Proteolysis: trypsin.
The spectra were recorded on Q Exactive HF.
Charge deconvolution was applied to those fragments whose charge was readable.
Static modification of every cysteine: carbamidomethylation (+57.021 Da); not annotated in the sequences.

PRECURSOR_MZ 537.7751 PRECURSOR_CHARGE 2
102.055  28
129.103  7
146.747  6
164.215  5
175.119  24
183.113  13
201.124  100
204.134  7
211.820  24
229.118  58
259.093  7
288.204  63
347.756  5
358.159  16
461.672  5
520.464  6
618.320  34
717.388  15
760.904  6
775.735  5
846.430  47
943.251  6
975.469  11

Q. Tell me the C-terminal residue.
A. Arginine, i.e. R.

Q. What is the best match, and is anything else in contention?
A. VEEVSQDLR (confidence 99%)

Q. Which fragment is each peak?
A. {"201.124": "a2", "288.204": "y2", "229.118": "b2", "846.430": "y7", "618.320": "y5", "102.055": "immonium E", "175.119": "y1", "358.159": "b3", "717.388": "y6", "975.469": "y8", "259.093": "int. EE"}

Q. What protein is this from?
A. Transcription termination/antitermination protein NusA (nusA, Q0K9B8), residues 427 to 435.

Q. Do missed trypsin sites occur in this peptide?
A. Missed cleavages: none.